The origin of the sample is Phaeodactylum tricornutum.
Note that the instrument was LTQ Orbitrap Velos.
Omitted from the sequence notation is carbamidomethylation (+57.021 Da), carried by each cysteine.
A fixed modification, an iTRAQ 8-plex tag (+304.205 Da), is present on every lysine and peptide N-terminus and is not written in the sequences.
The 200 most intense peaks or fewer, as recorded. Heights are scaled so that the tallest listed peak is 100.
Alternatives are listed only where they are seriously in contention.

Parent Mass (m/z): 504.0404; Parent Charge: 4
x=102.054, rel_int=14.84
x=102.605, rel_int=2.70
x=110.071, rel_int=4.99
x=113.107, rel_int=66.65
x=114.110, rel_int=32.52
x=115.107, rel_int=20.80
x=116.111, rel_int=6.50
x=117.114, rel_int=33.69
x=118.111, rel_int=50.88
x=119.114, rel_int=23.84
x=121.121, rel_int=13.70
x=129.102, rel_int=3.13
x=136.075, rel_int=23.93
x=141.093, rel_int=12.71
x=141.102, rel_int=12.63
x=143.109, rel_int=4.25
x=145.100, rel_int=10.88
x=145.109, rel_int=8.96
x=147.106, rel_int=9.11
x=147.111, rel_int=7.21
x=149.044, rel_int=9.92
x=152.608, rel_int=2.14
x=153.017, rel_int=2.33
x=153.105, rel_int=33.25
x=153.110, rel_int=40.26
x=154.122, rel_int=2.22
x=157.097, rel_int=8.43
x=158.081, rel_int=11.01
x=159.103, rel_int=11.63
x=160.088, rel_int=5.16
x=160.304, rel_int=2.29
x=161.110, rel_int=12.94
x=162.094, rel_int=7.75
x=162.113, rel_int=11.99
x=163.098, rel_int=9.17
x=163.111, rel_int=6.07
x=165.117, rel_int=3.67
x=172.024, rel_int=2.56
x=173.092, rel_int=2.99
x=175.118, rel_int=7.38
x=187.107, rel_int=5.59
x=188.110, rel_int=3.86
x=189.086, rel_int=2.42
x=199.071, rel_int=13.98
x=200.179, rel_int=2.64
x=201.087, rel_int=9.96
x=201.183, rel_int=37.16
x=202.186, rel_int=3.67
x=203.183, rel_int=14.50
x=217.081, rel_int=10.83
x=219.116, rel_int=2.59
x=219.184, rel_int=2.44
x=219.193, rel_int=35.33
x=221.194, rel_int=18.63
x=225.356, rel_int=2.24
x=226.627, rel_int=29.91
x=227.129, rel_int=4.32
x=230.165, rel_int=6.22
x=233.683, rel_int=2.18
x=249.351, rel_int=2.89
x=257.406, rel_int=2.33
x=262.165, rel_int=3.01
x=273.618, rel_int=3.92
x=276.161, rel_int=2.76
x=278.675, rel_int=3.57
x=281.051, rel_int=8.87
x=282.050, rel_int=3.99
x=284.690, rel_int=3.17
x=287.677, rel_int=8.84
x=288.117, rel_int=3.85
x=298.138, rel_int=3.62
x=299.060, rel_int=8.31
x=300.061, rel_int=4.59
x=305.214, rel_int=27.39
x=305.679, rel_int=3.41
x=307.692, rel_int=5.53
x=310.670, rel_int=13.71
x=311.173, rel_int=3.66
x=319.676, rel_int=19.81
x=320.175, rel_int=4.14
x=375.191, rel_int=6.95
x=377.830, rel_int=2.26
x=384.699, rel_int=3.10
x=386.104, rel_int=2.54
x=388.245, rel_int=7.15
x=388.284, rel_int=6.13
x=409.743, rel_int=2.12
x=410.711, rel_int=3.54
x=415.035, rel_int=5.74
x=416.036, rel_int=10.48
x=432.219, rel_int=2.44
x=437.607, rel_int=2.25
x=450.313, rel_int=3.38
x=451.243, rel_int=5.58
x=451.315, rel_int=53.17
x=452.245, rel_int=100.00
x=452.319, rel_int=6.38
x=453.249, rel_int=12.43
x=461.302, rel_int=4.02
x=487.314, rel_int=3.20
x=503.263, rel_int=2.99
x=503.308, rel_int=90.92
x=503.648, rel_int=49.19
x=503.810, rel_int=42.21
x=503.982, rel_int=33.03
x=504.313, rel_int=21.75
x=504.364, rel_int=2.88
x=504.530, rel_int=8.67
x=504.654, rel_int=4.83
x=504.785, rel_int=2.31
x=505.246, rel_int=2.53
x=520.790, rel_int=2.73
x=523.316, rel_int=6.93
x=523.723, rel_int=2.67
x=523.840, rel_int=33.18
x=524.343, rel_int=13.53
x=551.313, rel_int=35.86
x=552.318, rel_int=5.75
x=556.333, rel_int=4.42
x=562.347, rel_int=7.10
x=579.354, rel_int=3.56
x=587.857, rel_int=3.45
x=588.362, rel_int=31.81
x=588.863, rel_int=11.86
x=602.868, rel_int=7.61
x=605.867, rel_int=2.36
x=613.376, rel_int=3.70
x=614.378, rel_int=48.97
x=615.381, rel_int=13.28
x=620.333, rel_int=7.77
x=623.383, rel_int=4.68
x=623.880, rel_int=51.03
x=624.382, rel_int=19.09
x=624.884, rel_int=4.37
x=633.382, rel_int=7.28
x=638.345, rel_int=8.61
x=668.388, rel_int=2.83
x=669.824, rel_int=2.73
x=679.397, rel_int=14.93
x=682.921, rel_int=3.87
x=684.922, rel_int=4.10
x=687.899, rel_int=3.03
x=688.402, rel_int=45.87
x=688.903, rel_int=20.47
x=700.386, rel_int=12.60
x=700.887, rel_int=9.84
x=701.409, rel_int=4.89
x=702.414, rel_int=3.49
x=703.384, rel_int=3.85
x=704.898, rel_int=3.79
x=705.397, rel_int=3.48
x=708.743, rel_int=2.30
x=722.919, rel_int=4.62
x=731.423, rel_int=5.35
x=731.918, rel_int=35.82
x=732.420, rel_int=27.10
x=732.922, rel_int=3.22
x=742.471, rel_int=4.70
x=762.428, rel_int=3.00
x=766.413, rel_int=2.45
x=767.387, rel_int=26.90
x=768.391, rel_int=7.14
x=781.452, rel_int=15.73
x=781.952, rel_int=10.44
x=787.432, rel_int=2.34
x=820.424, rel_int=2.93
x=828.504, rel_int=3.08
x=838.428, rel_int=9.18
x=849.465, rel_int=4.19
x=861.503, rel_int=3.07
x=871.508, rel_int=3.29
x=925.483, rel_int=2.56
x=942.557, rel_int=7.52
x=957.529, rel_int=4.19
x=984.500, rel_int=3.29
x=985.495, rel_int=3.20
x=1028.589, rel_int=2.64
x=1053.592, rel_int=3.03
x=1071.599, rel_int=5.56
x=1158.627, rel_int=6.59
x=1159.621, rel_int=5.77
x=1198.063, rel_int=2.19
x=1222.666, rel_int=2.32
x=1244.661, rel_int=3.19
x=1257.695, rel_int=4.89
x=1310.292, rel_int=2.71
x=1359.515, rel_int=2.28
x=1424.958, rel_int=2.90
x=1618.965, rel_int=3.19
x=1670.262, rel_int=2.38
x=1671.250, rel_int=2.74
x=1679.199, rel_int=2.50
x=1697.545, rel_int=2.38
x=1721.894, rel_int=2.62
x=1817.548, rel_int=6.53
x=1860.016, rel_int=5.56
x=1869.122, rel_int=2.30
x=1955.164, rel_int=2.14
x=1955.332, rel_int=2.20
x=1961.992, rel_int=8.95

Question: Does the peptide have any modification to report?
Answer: Yes, it is modified: oxidation on M1.

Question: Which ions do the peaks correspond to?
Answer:
451.315  y1 +K
614.378  y2 +Y
307.692  y2++
523.840  y3++ +K
588.362  y4++ +E
623.880  y5++ +A
688.402  y6++ +E
731.918  y7++ +S
781.452  y8++ +V
452.245  b1 +M[+15.9949]
551.313  b2 +V
638.345  b3 +S
767.387  b4 +E
838.428  b5 +A
700.386  b7++ +EK
579.354  y4-H2O++
679.397  y6-H2O++
722.919  y7-H2O++
487.314  b2-CH4SO
620.333  b3-H2O
703.384  b4-CH4SO
523.316  a2
173.092  int. EA-CO
187.107  int. VS
189.086  int. SE-CO
199.071  int. SE-H2O
201.087  int. EA
217.081  int. SE
288.117  int. SEA
562.347  int. EK
615.381  int. AEK-H2O
633.382  int. AEK
762.428  int. EAEK
102.054  E immonium
136.075  Y immonium
305.214  intact tag
113.107  reporter ion
114.110  reporter ion
115.107  reporter ion
116.111  reporter ion
117.114  reporter ion
118.111  reporter ion
119.114  reporter ion
121.121  reporter ion
452.319  y1 iso1
453.249  b1 iso1
524.343  y3++ iso1
552.318  b2 iso1
588.863  y4++ iso1
624.382  y5++ iso1
624.884  y5++ iso2
688.903  y6++ iso1
700.887  b7++ iso1
732.420  y7++ iso1
732.922  y7++ iso2
768.391  b4 iso1
781.952  y8++ iso1

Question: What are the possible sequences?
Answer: M[+15.9949]VSEAEKYK
Probability correct: 99%

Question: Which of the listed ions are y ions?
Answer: y1, y2, y3, y4, y5, y6, y7 and y8.

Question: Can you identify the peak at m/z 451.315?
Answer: The identity of the m/z 451.315 peak is y1: the last residue (K), charge 1+.

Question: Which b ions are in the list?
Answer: b1, b2, b3, b4, b5 and b7.